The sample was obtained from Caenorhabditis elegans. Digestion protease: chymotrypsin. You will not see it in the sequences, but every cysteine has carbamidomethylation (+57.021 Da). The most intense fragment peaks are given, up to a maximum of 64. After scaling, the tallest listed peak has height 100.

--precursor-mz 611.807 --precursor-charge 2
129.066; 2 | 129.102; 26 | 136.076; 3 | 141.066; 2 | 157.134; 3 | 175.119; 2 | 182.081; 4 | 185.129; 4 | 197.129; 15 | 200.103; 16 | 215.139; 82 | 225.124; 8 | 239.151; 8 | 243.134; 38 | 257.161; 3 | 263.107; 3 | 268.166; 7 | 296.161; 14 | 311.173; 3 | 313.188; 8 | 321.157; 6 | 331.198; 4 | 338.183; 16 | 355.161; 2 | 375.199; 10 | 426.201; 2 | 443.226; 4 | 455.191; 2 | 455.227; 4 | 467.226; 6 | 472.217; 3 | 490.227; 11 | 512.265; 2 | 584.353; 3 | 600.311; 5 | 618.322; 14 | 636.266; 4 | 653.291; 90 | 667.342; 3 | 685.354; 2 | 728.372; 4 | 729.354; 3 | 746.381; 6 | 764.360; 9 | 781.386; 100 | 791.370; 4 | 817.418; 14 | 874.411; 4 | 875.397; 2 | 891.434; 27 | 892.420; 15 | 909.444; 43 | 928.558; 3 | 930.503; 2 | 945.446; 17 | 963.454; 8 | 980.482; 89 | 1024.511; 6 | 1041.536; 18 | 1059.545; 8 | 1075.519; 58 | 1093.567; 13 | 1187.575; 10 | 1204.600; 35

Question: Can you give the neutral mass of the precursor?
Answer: 1221.599 Da, the result of (m/z minus 1.00728) times 2.

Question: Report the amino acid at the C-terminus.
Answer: Tyrosine, symbol Y.

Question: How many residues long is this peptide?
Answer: Residue count: 10.

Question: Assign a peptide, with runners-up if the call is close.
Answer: ELAQKDAERY - near certain, 99%

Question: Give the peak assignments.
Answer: 182.081: y1+, 338.183: y2+, 467.226: y3+, 653.291: y5+, 781.386: y6+, 909.444: y7+, 455.227: y7++, 980.482: y8+, 1093.567: y9+, 243.134: b2+, 685.354: b6+, 1041.536: b9+, 321.157: y2-NH3+, 636.266: y5-NH3+, 764.360: y6-NH3+, 891.434: y7-H2O+, 892.420: y7-NH3+, 963.454: y8-NH3+, 225.124: b2-H2O+, 296.161: b3-H2O+, 667.342: b6-H2O+, 1024.511: b9-NH3+, 512.265: b9-H2O++, 215.139: a2+, 157.134: internal-LA-CO, 185.129: internal-LA, 200.103: internal-AQ, 257.161: internal-QK, 313.188: internal-LAQ, 443.226: internal-AQKD, 472.217: internal-DAER, 136.076: Y immonium

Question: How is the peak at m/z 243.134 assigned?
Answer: m/z 243.134 is identified as b2+, representing the first 2 residues (EL), charge 1+.

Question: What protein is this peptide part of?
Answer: High mobility group protein 1.2 (hmg-1.2, Q09390), residues 98 to 107.

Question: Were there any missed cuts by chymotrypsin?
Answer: The sequence shows 1: after L2.